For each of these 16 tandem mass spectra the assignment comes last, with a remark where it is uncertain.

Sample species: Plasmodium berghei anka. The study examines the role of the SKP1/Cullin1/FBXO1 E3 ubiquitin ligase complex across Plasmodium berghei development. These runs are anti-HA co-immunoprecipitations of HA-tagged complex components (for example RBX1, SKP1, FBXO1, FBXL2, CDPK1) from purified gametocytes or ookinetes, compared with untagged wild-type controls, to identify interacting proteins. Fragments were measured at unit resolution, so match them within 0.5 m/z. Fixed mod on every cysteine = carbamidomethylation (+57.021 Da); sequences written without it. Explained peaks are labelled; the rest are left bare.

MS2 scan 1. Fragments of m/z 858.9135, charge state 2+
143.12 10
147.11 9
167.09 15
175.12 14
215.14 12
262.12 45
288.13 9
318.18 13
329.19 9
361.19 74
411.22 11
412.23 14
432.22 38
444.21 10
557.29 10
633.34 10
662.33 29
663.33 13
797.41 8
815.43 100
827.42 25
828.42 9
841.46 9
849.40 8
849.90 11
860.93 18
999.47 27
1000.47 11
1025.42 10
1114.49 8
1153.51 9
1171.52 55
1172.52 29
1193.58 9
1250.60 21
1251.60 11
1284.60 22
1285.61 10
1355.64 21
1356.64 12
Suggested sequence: no confident match

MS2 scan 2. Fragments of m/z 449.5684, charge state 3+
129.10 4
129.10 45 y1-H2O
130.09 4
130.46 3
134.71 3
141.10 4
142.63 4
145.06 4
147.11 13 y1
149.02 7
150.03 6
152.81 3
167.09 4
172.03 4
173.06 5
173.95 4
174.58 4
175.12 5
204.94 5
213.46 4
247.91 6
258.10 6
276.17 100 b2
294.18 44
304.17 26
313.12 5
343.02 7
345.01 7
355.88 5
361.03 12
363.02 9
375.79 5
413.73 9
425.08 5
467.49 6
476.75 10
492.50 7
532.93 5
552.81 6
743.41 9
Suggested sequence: KM[Oxidation]ISGT[Phospho]LYPLK
Match probability: 60%
Lower-ranked matches: KM[Oxidation]ISGTLY[Phospho]PLK 25%; KM[Oxidation]IS[Phospho]GTLYPLK 5%
Same sequence; the site is what is uncertain.

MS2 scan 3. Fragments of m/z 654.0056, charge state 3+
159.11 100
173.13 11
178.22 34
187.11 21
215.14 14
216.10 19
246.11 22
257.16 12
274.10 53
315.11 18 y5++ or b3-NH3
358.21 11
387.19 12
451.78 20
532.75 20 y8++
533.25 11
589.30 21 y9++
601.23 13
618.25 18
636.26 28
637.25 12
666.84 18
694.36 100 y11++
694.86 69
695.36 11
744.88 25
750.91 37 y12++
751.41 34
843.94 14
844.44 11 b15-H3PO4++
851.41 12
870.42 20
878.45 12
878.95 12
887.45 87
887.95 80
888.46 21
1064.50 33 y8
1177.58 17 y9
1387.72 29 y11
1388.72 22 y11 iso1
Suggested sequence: FIAKIPIIST[Phospho]S[Phospho]NINIR
Match probability: 50%
Lower-ranked matches: FIAKIPIIS[Phospho]TS[Phospho]NINIR 20%; FIAKIPIIS[Phospho]T[Phospho]SNINIR 20%
Same sequence; the site is what is uncertain.

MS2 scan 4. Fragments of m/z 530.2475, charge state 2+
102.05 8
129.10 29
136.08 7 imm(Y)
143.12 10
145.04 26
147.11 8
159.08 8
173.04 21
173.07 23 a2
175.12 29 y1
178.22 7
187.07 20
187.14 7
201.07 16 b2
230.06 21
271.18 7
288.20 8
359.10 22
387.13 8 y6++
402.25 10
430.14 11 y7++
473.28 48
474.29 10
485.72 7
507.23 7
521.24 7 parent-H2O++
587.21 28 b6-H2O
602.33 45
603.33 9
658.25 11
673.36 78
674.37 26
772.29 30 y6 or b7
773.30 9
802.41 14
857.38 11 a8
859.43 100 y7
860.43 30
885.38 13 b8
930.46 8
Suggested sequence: TVSYGPS[Phospho]IR
Match probability: 55%
Lower-ranked matches: TVSY[Phospho]GPSIR 40%
Same sequence; the site is what is uncertain.

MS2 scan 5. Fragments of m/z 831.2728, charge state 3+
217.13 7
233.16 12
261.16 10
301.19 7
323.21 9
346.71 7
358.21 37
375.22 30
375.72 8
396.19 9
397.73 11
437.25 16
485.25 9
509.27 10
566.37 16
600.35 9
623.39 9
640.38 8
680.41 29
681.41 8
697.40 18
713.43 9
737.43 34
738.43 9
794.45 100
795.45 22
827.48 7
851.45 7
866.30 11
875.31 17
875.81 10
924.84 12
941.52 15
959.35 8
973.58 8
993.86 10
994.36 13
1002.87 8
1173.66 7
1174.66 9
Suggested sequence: no peptide assigned

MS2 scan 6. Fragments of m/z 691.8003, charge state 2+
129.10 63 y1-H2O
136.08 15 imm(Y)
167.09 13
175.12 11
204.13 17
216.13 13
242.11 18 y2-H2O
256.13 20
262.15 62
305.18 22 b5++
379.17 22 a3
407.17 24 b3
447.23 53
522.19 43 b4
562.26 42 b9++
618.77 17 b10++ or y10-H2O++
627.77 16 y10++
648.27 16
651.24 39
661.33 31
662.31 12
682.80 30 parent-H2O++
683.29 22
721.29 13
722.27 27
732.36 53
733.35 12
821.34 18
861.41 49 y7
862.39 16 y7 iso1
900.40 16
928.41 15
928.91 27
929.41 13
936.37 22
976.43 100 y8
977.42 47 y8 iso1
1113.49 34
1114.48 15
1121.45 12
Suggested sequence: KYN[Deamidated]N[Deamidated]SDVY[Phospho]GLK
Match probability: 95%
Lower-ranked matches: none
Monoisotopic mass: 1381.5803 Da; Precursor error: +4.2 ppm; Matched intensity: 47%; Residues the ladder does not order: Y2-N3, D6-G9, L10-K11

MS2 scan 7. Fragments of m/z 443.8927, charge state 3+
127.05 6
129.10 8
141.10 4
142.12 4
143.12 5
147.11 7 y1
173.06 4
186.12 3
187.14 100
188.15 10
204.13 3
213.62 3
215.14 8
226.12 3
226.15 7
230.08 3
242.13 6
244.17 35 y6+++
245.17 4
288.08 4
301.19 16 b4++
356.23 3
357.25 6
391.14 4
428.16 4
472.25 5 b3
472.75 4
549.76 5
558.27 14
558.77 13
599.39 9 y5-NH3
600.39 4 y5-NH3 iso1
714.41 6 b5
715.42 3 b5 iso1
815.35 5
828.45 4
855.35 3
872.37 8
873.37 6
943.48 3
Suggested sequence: Y[Phospho]LN[Deamidated]Q[Deamidated]LEIVKK
Match probability: 60%
Lower-ranked matches: Y[Phospho]LN[Deamidated]QLEIVKK with an M+1 precursor 30%
Deamidation and a 13C precursor both add about 1 Da.

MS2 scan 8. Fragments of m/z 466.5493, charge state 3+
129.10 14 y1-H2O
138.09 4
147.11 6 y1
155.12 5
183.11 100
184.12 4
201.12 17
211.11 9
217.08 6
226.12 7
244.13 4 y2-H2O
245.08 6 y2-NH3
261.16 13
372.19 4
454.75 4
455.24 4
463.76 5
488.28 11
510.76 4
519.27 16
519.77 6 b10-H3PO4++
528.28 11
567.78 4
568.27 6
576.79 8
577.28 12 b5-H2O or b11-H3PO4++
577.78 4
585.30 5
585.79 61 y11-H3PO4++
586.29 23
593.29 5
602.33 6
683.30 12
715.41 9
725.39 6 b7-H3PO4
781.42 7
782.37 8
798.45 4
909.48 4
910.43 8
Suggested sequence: EKGS[Phospho]IN[Deamidated]IPTDDK
Match probability: 40%
Lower-ranked matches: EKGSINIPT[Phospho]DDK with an M+1 precursor 35%; EKGSIN[Deamidated]IPT[Phospho]DDK 25%

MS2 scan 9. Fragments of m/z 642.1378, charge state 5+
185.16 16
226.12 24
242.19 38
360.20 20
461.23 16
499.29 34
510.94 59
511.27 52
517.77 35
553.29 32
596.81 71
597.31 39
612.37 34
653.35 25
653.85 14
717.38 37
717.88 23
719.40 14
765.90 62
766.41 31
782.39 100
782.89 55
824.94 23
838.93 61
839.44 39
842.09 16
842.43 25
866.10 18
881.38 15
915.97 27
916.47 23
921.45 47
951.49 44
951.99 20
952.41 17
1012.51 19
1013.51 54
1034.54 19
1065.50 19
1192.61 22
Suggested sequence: unidentified

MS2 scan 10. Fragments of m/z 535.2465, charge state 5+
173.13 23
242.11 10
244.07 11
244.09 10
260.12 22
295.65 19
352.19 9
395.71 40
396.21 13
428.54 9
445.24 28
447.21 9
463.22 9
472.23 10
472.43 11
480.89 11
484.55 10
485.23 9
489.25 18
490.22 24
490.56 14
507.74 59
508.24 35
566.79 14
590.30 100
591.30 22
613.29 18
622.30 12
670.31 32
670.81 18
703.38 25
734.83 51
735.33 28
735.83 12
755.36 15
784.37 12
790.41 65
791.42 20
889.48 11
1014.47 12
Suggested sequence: no reliable match

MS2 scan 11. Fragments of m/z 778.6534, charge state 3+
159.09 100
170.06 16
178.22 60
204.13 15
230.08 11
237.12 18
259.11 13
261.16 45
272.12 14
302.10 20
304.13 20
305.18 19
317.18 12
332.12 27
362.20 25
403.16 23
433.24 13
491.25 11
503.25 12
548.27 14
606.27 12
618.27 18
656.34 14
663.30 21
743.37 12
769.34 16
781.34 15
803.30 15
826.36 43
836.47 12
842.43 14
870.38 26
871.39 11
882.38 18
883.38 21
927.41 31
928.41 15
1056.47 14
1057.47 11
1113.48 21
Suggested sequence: not identified

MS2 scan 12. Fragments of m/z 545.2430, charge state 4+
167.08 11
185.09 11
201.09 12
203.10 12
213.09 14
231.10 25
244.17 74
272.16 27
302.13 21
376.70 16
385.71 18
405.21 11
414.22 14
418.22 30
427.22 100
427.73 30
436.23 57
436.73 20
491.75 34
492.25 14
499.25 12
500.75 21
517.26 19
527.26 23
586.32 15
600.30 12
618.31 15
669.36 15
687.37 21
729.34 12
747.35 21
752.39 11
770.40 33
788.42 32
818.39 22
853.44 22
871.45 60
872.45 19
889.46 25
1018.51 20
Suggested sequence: not identified

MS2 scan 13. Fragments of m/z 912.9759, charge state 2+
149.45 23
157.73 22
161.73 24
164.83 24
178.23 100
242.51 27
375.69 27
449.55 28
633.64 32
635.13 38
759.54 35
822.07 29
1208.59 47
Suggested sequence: unassigned

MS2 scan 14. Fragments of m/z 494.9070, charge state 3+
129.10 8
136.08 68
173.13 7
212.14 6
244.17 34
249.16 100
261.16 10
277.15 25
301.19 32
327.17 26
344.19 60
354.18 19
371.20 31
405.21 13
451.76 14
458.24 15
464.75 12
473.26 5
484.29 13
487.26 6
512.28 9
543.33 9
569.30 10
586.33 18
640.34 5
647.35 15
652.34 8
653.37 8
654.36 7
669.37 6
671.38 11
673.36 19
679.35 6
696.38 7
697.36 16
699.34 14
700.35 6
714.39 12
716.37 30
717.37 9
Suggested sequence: unidentified

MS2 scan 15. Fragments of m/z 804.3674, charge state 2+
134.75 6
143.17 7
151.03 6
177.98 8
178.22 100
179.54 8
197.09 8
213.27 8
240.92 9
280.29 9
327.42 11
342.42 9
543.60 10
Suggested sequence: unassigned

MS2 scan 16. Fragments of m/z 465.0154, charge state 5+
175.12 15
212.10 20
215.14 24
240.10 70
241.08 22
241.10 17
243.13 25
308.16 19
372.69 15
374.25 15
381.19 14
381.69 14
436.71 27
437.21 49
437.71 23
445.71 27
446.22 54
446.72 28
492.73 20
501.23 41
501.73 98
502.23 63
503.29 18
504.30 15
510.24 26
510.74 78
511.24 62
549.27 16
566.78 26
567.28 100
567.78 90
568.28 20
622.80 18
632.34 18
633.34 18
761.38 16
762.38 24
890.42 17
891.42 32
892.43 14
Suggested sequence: not identified